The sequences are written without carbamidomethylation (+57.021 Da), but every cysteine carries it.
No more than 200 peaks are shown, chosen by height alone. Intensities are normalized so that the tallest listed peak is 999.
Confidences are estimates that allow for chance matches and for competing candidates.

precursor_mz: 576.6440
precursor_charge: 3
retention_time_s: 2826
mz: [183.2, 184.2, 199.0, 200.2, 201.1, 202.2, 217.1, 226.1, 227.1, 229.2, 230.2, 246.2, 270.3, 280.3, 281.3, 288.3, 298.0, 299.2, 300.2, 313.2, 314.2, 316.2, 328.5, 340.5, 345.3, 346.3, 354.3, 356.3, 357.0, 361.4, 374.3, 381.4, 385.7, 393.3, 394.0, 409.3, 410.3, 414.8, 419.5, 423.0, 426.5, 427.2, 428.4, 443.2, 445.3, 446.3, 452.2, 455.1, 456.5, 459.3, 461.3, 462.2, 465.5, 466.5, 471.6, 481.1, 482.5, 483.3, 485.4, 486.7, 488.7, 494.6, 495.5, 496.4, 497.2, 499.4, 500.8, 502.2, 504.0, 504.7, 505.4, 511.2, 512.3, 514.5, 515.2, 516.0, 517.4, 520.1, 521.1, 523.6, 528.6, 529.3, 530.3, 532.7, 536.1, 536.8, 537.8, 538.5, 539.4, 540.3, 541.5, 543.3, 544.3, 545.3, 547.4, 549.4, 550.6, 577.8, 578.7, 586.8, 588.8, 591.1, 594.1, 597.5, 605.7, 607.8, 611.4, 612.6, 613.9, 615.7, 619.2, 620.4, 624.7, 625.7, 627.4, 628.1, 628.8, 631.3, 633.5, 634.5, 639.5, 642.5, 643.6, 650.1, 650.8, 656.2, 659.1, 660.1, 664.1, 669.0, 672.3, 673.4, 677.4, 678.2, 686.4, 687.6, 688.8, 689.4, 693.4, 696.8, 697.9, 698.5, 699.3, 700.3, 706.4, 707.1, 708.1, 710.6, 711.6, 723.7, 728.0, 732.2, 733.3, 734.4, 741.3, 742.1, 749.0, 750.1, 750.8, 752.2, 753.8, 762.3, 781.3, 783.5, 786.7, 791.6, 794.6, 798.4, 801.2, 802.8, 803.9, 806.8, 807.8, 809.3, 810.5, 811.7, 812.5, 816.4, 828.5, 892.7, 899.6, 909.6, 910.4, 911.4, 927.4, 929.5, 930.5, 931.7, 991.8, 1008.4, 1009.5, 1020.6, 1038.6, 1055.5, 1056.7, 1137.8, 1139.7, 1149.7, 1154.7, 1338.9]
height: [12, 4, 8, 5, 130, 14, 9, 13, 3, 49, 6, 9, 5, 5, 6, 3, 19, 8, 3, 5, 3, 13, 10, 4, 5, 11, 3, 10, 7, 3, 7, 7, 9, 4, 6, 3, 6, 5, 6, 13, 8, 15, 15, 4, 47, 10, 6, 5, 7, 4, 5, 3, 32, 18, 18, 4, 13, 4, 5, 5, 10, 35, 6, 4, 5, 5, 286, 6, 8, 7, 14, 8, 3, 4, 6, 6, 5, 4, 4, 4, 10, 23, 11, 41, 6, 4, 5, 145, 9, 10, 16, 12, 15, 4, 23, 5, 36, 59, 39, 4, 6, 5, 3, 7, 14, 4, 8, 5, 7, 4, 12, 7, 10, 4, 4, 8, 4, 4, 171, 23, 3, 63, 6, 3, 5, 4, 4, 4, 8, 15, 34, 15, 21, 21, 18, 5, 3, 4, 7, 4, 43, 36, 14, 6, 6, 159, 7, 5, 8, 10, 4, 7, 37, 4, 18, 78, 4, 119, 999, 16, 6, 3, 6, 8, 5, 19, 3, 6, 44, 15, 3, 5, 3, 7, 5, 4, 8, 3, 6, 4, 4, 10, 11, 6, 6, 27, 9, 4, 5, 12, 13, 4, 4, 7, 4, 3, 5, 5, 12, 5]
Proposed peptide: DLSEEPKKENIAQVK
Certainty: 99%
Intensity explained: 51%; Bond coverage: 5 of 14; Protein: Fructose-bisphosphate aldolase (fba1, P36580); Position in protein: 143-157; Organism: Schizosaccharomyces pombe; Stretches of unproven order: E4-K7, K8-E9, N10-K15
What each peak is: 201.1 is a2, 465.5 is y8++, 500.8 is y13+++, 538.5 is y14+++, 633.5 is b11-H2O++ or y11-H2O++, 672.3 is y6, 673.4 is y6 isotope, 697.9 is y12-H2O++, 707.1 is y12++, 750.8 is y13++, 929.5 is y8, 930.5 is y8 isotope

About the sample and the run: The analysed material came from Schizosaccharomyces pombe OY26. Sample details: strain: oy26; material: whole cell lysate; extract: in-gel digest with AspN. Digest: Asp-N. Acquisition: CID on LTQ Orbitrap Elite. Fragment masses are of low resolution, good to about 0.5 m/z.